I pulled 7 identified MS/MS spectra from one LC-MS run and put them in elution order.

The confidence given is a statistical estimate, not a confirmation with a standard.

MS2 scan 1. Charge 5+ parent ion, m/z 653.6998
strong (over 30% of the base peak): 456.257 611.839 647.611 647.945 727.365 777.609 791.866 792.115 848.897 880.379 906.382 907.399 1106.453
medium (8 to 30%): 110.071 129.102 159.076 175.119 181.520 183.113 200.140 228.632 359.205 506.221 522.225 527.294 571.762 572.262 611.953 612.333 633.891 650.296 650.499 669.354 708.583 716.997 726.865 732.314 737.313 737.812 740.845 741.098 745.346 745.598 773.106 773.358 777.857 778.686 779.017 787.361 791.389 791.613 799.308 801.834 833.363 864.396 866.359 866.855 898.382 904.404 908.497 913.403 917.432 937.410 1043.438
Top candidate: TGEEEKKEGENAEHDEDDASRPAGGVAPPSR
Conf.: 0.99
Formula: C131H206N42O56; Explained intensity: 36%; Cleavages seen: 15 of 30; Protein match: ADA2-A transcriptional co-activator SAGA component (TGME49_217050, A0A125YNL9); Residues: 681-711; Species: Toxoplasma gondii; Residues whose order the peaks leave open: T1-G2, E3-K6, K7-E8, G9-E13, A19-R21, P22-G25, P29-S30
Identified fragments:
  456.257 y4+
  848.897 y17++
  880.379 b25+++
  611.839 y13++
  727.365 y15++ iso1
  833.363 b15-H2O++
  650.499 p-NH3^5 iso1
  791.389 y16++
  159.076 b2+
  779.017 y23+++ iso1
  359.205 y3+
  669.354 y14++
  726.865 y15++
  175.119 y1+
  864.396 y25+++
  228.632 y4++
  110.071 imm H
  913.403 b26+++
  611.953 y18+++
  917.432 y18++
  650.296 p-NH3^5
  908.497 y10+
  898.382 b16-NH3++
  778.686 y23+++
  527.294 y5+

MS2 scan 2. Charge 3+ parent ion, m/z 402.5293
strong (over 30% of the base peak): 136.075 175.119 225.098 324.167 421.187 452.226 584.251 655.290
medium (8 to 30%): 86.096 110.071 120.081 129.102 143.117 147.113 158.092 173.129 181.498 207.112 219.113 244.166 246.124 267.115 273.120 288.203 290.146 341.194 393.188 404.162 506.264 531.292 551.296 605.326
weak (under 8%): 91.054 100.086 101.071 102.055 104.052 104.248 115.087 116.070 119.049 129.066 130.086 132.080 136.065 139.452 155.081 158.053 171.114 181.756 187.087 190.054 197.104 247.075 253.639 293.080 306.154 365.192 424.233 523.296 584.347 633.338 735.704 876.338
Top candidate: SHVQVAYMDR
Conf.: 0.99
Formula: C51H80N16O16S; Explained intensity: 65%; Cleavages seen: 8 of 9; Protein match: cAMP-dependent protein kinase regulatory subunit (TGME49_242070, A0A125YLM6); Residues: 339-348; Species: Toxoplasma gondii; Residues whose order the peaks leave open: S1-H2
Identified fragments:
  584.251 y4+
  175.119 y1+
  452.226 b4+
  225.098 b2+
  136.075 imm Y
  324.167 b3+
  421.187 y3+
  655.290 y5+
  551.296 b5+
  290.146 y2+
  273.120 y2-NH3+
  143.117 VA-CO internal
  404.162 y3-NH3+
  110.071 imm H
  158.092 y1-NH3+
  424.233 a4+
  523.296 a5+
  104.052 imm M
  171.114 VA internal
  365.192 HVQ internal
  306.154 b3-H2O+
  247.075 MD internal
  197.104 a2+
  101.071 imm Q

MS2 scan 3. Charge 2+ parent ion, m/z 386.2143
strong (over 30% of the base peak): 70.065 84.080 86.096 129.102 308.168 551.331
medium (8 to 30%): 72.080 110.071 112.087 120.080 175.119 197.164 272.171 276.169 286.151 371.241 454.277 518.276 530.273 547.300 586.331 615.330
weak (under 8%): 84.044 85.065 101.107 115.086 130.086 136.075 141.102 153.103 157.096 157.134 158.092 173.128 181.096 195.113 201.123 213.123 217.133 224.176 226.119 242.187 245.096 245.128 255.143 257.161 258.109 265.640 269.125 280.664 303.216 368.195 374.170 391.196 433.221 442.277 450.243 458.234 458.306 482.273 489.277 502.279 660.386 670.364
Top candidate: GVPM[+15.9949]VPR
Conf.: 0.99
Formula: C33H58N10O9S; Explained intensity: 50%; Cleavages seen: 5 of 6; Protein match: Transmembrane protein (TGME49_237015, S8ET88); Residues: 220-226; Species: Toxoplasma gondii; Residues whose order the peaks leave open: G1-V2
Identified fragments:
  129.102 a2+
  70.065 imm P
  551.331 y5-CH4SO+
  308.168 y5++
  276.169 y5-CH4SO++
  175.119 y1+
  454.277 y4-CH4SO+
  371.241 y3+
  72.080 imm V
  112.087 imm R-NH3
  518.276 y4+
  615.330 y5+
  272.171 y2+
  255.143 y2-NH3+
  157.096 b2+
  158.092 y1-NH3+

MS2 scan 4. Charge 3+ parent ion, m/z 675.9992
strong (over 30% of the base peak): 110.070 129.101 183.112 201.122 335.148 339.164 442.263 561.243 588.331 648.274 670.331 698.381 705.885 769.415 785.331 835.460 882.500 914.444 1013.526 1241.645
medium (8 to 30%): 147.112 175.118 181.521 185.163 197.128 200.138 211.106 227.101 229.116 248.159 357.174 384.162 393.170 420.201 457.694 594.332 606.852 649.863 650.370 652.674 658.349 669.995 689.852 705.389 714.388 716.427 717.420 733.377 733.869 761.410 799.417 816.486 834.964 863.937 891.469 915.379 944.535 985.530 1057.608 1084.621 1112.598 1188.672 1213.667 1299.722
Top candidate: LVDRVDALMVEHSPEC[+57.0215]R
Conf.: 0.99
Formula: C84H140N26O28S2; Explained intensity: 43%; Cleavages seen: 9 of 16; Protein match: fructose-bisphosphatase (TGME49_247510, A0A125YGG4); Residues: 353-369; Species: Toxoplasma gondii; Residues whose order the peaks leave open: L1-D6, M9-V10, P14-E15
Identified fragments:
  882.500 b8+
  648.274 y5+
  561.243 y4+
  785.331 y6+
  1241.645 b11+
  110.070 imm H
  769.415 b7+
  201.122 VE-CO internal
  698.381 b6+
  335.148 y2+
  393.170 y6++
  1112.598 b10+
  384.162 y6-H2O++
  211.106 VE-H2O internal
  175.118 y1+
  669.995 p-H2O+++
  229.116 VE internal
  733.377 b13++
  457.694 y7++
  185.163 a2+
  227.101 PE internal
  689.852 b12++

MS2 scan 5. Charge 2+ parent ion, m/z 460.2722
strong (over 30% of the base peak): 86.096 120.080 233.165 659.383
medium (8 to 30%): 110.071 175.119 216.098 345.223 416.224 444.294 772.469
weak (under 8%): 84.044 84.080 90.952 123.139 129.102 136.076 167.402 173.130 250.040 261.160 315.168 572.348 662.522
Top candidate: FLQVSGLR
Conf.: 0.95
Formula: C42H70N12O11; Explained intensity: 76%; Cleavages seen: 4 of 7; Protein match: 5'-nucleotidase, C-terminal domain-containing protein (TGME49_216810, A0A125YHM3); Residues: 583-590; Species: Toxoplasma gondii; Residues whose order the peaks leave open: Q3-S5, G6-L7
Identified fragments:
  659.383 y6+
  120.080 imm F
  233.165 a2+
  86.096 imm L/I
  175.119 y1+
  772.469 y7+
  345.223 y3+
  84.044 imm Q-NH3
  261.160 b2+
  315.168 QVS internal

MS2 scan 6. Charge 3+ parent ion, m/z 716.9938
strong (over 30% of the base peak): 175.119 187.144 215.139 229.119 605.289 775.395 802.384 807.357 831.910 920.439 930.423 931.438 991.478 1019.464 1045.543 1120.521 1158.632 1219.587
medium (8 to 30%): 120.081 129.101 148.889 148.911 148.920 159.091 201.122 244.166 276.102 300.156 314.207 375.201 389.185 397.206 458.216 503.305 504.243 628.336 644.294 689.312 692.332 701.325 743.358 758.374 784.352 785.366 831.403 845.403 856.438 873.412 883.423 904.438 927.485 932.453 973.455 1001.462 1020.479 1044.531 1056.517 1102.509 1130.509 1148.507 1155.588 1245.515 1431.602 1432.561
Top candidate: RWDWGTAGAEDEGLTEAER
Conf.: 0.99
Formula: C91H133N27O34; Explained intensity: 33%; Cleavages seen: 14 of 18; Protein match: U2 small nuclear ribonucleoprotein family protein, putative (TGME49_205010, S8F8W2); Residues: 193-211; Species: Toxoplasma gondii; Residues whose order the peaks leave open: R1-D3, T6-A7, A17-E18
Identified fragments:
  775.395 y7+
  605.289 y5+
  1019.464 y9+
  175.119 y1+
  930.423 b8+
  1001.462 b9+
  873.412 b7+
  1130.509 b10+
  904.438 y8+
  504.243 y4+
  458.216 b3+
  784.352 b6-H2O+
  375.201 y3+
  1148.507 y10+
  1102.509 a10+
  1245.515 b11+
  701.325 b5+
  845.403 a7+
  300.156 EGL internal
  758.374 y7-NH3+
  644.294 b4+
  1431.602 b13+
  159.091 imm W
Probably co-isolated: TLVEALDTM[+15.9949]EAPK (2+), giving b2+ 215.139, y2+ 244.166, b3+ 314.207, y6+ 692.332, y7+ 807.357, y8+ 920.439, y9+ 991.478, y10+ 1120.521, y11+ 1219.587

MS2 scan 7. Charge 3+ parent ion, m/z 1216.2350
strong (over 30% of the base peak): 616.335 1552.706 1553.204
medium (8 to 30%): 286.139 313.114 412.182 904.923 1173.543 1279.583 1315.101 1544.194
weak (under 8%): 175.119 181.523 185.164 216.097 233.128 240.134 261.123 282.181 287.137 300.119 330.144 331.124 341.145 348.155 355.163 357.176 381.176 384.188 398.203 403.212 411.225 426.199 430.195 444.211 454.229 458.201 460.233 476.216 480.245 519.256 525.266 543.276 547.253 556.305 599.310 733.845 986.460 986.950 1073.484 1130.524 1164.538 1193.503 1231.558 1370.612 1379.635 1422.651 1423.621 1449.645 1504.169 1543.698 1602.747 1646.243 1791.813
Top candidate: IGDASVPYSQAPDSLSSYPASSPFSQEFDGRPMR
Conf.: 0.90
Formula: C159H236N42O55S; Explained intensity: 82%; Cleavages seen: 16 of 33; Protein match: Transcription elongation factor SPT6 (SPT6, S8ESH5); Residues: 3131-3164; Species: Toxoplasma gondii; Residues whose order the peaks leave open: I1-D3, S9-Q10, P12-D13, S14-L15, P19-S22, P23-D29, G30-R31, P32-M33
Identified fragments:
  1553.204 y28++ iso1
  1552.706 y28++
  616.335 y5+
  1173.543 y21++
  1279.583 y23++
  1544.194 y28-NH3++
  286.139 b3+
  904.923 y16++
  1315.101 y24++
  412.182 QAPD internal
  547.253 PYSQA internal
  403.212 y3+
  233.128 PY-CO internal
  599.310 y5-NH3+
  261.123 PY internal
  175.119 y1+
  1073.484 y19++
  733.845 y12++
  1422.651 y26++
  426.199 b5-H2O+
  476.216 PYSQ internal
  1791.813 y16-NH3+
  1543.698 y28-H2O++
  357.176 b4+
  525.266 b6-H2O+
  348.155 PYS internal
  1449.645 y12-NH3+
  331.124 GDAS internal
  384.188 SQAP internal
  1504.169 y27++
  216.097 SQ internal
  444.211 b5+
  1164.538 y21-H2O++
  986.460 y17++
  1370.612 b14-H2O+
  287.137 SQA internal
  330.144 PYS-H2O internal
  300.119 PDS internal
  543.276 b6+

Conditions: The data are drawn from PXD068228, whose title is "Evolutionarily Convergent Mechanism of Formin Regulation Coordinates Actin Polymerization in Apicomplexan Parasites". Source organism: Toxoplasma gondii ME49. The sample: strain: ME49; extract: in-gel tryptic digest. Proteins were digested with trypsin. Instrument of acquisition: Orbitrap Eclipse.